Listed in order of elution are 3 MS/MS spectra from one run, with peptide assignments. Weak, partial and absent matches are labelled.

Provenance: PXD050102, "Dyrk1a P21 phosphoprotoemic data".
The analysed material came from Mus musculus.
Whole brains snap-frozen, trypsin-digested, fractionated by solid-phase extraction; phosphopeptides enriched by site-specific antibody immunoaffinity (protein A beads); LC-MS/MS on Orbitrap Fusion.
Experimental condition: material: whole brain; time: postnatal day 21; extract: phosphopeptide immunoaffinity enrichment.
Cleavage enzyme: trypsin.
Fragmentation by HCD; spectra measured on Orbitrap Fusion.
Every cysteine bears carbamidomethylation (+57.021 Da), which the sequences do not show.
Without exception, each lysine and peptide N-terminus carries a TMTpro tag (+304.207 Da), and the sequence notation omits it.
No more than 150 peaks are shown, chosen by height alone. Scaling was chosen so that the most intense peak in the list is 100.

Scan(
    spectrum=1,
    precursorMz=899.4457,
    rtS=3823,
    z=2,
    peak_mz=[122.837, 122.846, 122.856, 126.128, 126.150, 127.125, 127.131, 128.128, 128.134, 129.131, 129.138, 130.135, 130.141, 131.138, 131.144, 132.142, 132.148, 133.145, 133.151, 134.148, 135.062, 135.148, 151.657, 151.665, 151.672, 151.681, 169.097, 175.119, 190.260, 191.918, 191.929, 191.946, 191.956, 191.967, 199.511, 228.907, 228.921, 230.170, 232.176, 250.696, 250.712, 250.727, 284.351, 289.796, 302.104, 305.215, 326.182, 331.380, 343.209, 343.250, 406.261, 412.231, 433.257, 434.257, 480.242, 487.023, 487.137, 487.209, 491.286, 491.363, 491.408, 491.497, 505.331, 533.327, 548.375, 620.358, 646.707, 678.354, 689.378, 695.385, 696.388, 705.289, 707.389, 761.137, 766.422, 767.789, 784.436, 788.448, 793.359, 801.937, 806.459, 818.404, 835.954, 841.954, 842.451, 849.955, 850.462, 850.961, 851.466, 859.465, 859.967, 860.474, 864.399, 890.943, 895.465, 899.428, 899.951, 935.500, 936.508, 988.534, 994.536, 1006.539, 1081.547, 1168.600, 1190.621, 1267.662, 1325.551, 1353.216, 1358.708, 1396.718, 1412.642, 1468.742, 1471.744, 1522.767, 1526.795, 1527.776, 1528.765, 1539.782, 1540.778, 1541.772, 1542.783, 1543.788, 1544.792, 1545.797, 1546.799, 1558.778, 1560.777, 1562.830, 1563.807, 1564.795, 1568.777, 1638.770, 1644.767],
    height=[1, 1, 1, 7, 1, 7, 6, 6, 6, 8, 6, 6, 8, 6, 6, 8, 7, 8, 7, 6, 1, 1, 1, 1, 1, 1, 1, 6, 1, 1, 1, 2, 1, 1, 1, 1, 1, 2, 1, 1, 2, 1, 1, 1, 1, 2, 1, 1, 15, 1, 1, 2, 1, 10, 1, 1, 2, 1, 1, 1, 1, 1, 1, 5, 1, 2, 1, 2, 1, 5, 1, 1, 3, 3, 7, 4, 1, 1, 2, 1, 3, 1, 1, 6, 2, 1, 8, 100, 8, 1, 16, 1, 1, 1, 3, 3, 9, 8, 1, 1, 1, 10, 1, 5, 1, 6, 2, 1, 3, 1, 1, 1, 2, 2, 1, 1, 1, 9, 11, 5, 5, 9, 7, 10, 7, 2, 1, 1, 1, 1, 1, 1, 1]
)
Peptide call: SIEESRFNY(+79.97)LR
Confidence: 0.40
Ion assignments:
1006.54	b6+
129.13	reporter
133.15	reporter
132.14	reporter
130.14	reporter
850.46	b5+
851.47	b5+ 13C
127.13	reporter
132.15	reporter
126.13	reporter
133.15	reporter
128.13	reporter
131.14	reporter
129.14	reporter
134.15	reporter
131.14	reporter
175.12	y1+
127.13	reporter
130.14	reporter
128.13	reporter
1267.66	b8+
305.22	cleaved tag
988.53	b6-H2O+
890.94	parent-NH3++
505.33	b2+
135.15	reporter

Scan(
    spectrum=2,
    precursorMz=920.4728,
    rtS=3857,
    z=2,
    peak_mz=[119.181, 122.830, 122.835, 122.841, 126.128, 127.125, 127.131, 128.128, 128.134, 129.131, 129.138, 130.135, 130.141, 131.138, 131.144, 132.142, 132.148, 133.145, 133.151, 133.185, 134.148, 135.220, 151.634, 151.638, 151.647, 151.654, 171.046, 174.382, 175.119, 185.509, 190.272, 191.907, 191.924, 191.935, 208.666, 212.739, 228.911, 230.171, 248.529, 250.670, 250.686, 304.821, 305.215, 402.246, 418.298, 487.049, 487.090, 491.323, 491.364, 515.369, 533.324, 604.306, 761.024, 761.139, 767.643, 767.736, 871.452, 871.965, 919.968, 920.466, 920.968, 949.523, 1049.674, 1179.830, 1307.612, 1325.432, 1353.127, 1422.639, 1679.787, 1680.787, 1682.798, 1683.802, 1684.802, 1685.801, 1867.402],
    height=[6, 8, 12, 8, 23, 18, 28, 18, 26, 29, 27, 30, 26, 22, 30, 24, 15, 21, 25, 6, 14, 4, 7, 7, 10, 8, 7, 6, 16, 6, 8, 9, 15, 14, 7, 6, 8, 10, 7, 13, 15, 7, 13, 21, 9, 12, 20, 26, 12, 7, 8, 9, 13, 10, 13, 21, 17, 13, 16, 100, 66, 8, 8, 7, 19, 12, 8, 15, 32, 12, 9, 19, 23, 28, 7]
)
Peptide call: IDESSLTGESDQVR
Confidence: 0.85
Bond coverage: 6 of 13 | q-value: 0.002 | Species: Mus musculus | Residues whose order the peaks leave open: E3-L6, T7-E9, S10-D11, Q12-V13
Ion assignments:
920.47	parent++
920.97	parent++ 13C
130.14	reporter
131.14	reporter
129.13	reporter
127.13	reporter
129.14	reporter
130.14	reporter
128.13	reporter
133.15	reporter
132.14	reporter
126.13	reporter
131.14	reporter
133.15	reporter
402.25	y3+
1307.61	y12+
128.13	reporter
127.13	reporter
175.12	y1+
132.15	reporter
1422.64	y13+
134.15	reporter
305.22	cleaved tag
604.31	y5+
418.30	b1+
533.32	b2+
949.52	b6+

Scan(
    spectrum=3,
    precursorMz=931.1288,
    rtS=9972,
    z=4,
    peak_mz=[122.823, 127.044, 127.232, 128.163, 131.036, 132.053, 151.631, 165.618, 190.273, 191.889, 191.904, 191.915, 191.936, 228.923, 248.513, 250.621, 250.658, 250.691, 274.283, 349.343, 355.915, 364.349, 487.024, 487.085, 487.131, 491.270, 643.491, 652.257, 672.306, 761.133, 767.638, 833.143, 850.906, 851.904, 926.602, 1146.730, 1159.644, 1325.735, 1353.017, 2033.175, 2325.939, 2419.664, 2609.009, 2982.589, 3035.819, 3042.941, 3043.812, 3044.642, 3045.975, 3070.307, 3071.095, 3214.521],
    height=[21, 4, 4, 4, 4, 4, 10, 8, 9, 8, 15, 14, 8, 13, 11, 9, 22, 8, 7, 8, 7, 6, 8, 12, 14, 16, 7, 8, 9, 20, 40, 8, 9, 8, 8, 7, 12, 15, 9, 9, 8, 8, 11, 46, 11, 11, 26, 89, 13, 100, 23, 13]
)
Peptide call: unassigned